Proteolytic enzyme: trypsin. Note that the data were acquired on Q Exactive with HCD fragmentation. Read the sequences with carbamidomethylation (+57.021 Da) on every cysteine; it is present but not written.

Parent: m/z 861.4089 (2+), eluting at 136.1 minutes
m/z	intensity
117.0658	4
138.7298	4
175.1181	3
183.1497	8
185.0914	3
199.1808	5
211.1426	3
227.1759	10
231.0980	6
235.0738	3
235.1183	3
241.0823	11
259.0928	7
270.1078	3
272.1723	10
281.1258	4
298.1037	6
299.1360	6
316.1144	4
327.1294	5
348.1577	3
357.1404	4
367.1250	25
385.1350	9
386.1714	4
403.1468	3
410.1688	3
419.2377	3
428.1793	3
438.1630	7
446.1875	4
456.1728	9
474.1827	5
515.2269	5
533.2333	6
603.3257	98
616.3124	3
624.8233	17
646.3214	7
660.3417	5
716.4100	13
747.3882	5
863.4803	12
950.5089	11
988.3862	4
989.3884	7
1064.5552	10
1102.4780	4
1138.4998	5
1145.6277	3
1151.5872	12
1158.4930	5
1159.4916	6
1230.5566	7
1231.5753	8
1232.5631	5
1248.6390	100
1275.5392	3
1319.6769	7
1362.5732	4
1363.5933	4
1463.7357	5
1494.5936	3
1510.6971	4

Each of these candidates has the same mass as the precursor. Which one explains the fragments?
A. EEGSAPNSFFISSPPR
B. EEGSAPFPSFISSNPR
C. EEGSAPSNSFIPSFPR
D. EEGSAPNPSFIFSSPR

It's C: EEGSAPSNSFIPSFPR. Matched b and y ions per candidate: 13 for A, 12 for B, 18 for C and 13 for D.

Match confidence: 0.99
Peak identities:
ion	m/z
y1	175.1181
int. IP-CO	183.1497
int. PS	185.0914
int. IP	211.1426
a2	231.0980
b2-H2O	241.0823
b2	259.0928
y2	272.1723
int. PSN-H2O	281.1258
b3-H2O	298.1037
int. PSN	299.1360
b3	316.1144
b4-H2O	385.1350
b4	403.1468
y3	419.2377
a5	446.1875
b5-H2O	456.1728
b5	474.1827
int. PSNSF	533.2333
y5	603.3257
y11-NH3²⁺	616.3124
y11²⁺	624.8233
int. PSNSFI	646.3214
y12²⁺	660.3417
y6	716.4100
y7	863.4803
y8	950.5089
b10-NH3	989.3884
y9	1064.5552
b11-NH3	1102.4780
y10	1151.5872
y11	1248.6390
y12	1319.6769
y14	1463.7357